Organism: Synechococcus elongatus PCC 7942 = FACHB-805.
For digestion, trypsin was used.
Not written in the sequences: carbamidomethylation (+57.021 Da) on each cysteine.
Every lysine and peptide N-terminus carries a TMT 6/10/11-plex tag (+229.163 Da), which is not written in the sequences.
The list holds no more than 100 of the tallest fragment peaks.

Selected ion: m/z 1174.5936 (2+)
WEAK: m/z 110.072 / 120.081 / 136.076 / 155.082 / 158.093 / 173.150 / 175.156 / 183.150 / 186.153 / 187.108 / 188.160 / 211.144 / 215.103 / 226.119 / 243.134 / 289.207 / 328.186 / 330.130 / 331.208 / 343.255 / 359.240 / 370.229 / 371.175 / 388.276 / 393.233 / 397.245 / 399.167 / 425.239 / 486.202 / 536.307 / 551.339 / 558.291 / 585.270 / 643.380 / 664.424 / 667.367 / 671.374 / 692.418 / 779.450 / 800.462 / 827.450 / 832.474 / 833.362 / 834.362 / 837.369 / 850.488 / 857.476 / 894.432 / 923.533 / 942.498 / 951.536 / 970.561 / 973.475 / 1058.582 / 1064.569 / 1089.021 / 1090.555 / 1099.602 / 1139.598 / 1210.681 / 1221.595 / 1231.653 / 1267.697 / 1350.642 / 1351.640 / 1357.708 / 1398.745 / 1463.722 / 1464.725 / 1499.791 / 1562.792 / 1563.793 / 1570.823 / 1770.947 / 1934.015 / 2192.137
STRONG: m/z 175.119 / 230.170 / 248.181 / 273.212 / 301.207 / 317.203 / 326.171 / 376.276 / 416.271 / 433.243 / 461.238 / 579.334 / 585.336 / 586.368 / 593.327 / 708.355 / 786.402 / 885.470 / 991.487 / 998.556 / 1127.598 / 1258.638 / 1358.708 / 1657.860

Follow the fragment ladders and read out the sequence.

Precursor: m/z 1174.5936; charge: 2+; neutral mass: 2347.173 Da.

With water plus a proton (19.018) as the starting point, the y ladder from the C-terminus reads:
y1 376.276: +357.258 = K(+229.16)
y2 536.307: +160.031 = C(+57.02)
y3 593.327: +57.020 = G
y4 708.355: +115.028 = D
y5 894.432: +186.077 = W
y6 991.487: +97.055 = P
y7 1090.555: +99.068 = V
y8 1221.595: +131.040 = M
y9 1350.642: +129.047 = E
y10 1463.722: +113.080 = L/I
y11 1562.792: +99.070 = V
Remaining mass between the last y ion and MH+: 785.39 = a gap, not read here

Reading from the N-terminal end, the b series starts at a proton (1.007):
b1 301.207: +300.200 = A with the terminal +229.16
b2 461.238: +160.031 = C(+57.02)
b3 558.291: +97.053 = P
b4 671.374: +113.083 = L/I
b5 786.402: +115.028 = D
b6 885.470: +99.068 = V
b7 998.556: +113.086 = L/I
b8 1127.598: +129.042 = E
b9 1258.638: +131.040 = M
b10 1357.708: +99.070 = V

This spectrum was matched to ACPLDVLEMVPWDGCK, which has a computed mass of 2347.178 Da. The mass differences alone cannot distinguish L from I.

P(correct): 0.99
Fragment assignments: PL-CO internal at 183.150, DV-CO internal at 187.108, PL internal at 211.144, DV internal at 215.103, intact tag at 230.170, LE internal at 243.134, a1 at 273.212, b1 at 301.207, PLD internal at 326.171, LDV internal at 328.186, CPL internal at 371.175, y1 at 376.276, PWD internal at 399.167, PLDV internal at 425.239, a2 at 433.243, b2 at 461.238, CPLD internal at 486.202, y2 at 536.307, b3 at 558.291, y3 at 593.327, a4 at 643.380, PLDVLE internal at 667.367, b4 at 671.374, y4 at 708.355, b5 at 786.402, a6 at 857.476, b6 at 885.470, y5 at 894.432, a7 at 970.561, y6-H2O at 973.475, y6 at 991.487, b7 at 998.556, y7 at 1090.555, a8 at 1099.602, b8 at 1127.598, y8 at 1221.595, b9 at 1258.638, y9 at 1350.642, y9 M+1 at 1351.640, b10 at 1357.708, b10 M+1 at 1358.708, y10 at 1463.722, y11 at 1562.792, y11 M+1 at 1563.793